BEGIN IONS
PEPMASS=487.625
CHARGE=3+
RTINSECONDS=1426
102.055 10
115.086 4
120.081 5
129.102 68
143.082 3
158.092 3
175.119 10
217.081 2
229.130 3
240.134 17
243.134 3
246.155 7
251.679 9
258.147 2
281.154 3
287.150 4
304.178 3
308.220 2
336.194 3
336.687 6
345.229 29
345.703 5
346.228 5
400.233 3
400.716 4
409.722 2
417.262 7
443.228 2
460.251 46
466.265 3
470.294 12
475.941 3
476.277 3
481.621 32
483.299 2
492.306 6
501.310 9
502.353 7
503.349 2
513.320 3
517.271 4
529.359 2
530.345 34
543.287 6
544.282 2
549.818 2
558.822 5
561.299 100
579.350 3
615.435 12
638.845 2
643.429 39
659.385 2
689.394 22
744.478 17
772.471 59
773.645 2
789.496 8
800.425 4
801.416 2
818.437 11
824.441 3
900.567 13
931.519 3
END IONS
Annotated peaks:
E immonium 102.055
F immonium 120.081
y1-NH3 158.092
y1 175.119
int(TD) 217.081
y2-NH3 229.130
int(EK-H2O) 240.134
int(LE) 243.134
y2 246.155
int(EK) 258.147
y5^2 281.154
b2-NH3 287.150
b2 304.178
y6-H2O^2 336.194
y6-NH3^2 336.687
b3-NH3 400.233
y7-H2O^2 400.716
y7^2 409.722
b3 417.262
y4-NH3 443.228
y4 460.251
y8^2 466.265
precursor-H2O^3 481.621
b8-H2O^2 492.306
b8^2 501.310
a4 502.353
b4-NH3 513.320
b4 530.345
y5-H2O 543.287
b9-H2O^2 549.818
b9^2 558.822
y5 561.299
y10^2 579.350
a5 615.435
b5 643.429
y6 689.394
a6 744.478
b6 772.471
y7-H2O 800.425
y7-NH3 801.416
y7 818.437
b7 900.567
y8 931.519
Sequence: FRLILEKTDVAR
Confidence: 99%
Modified residues: none; Molecular formula: C66H113N19O18; Bond coverage: 10 of 11; Source protein: KH domain protein (Amuc_1820, B2UN27); Protein's organism: Akkermansia muciniphila; Precursor neutral mass: 1459.853 Da; Order not fixed by the main ion series: F1-R2

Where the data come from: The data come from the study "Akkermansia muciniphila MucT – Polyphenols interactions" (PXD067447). This sample is of Akkermansia muciniphila ATCC BAA-835 origin. Conditions of this sample: strain: MucT (ATCC BAA-835); material: cells; medium: basal medium; treatment: vehicle control; time: 12 h. Cleavage enzyme: trypsin. MS instrument: Orbitrap Exploris 480 | fragmentation: HCD.